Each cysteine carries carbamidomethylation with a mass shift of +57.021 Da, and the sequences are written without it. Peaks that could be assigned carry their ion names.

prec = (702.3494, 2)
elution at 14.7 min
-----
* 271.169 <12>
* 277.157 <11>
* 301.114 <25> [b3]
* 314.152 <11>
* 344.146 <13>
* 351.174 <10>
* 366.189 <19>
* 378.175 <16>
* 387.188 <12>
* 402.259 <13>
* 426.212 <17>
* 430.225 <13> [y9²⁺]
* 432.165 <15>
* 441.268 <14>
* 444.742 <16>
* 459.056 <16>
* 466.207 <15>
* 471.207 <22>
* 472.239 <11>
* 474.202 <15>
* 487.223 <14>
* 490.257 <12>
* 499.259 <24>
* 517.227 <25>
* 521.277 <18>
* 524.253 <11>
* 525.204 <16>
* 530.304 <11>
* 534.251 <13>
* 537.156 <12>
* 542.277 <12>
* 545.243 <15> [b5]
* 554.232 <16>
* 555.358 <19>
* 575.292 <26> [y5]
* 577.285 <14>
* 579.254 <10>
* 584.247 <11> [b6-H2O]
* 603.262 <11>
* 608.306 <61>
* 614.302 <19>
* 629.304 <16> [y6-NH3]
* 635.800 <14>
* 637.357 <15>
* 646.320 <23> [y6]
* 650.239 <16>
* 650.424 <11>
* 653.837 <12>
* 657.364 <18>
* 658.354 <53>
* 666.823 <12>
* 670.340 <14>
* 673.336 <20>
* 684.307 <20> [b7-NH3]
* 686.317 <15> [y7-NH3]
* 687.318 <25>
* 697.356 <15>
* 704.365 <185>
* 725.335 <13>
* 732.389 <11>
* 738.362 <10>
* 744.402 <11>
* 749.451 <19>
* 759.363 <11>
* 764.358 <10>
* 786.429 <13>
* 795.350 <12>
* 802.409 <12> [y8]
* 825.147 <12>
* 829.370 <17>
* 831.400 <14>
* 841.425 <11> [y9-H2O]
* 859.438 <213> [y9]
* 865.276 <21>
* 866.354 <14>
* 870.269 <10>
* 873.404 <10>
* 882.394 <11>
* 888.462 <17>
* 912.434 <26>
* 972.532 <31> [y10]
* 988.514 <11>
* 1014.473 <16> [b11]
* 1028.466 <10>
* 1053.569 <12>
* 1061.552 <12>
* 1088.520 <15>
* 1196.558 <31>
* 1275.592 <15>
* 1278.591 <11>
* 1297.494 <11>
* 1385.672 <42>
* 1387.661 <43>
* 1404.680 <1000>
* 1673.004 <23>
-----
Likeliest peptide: DGQMIGVGAGQQSR - probable, 90%
Modifications: none | Formula: C55H94N20O21S | Matched intensity: 15% | Cleavages seen: 7 of 13 | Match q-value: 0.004 | Precursor neutral mass: 1402.684 Da | Residues whose order the peaks leave open: D1-Q3, V7-G8, G10-Q11, Q12-R14

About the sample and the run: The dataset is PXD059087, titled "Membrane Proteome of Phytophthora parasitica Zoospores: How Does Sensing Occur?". Sample organism: Phytophthora nicotianae. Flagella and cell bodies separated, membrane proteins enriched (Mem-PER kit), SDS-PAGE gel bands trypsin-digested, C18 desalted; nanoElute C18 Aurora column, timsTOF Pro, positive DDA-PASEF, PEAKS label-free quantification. Conditions of this sample: material: zoospore flagella membrane fraction; time: zoospore stage; medium: V8 liquid medium, then 2% water agar for 7 days, zoospores released in water; extract: membrane-enriched (Mem-PER), SDS-PAGE gel band in-gel tryptic digest. For digestion, trypsin was used. These spectra were measured on timsTOF Pro.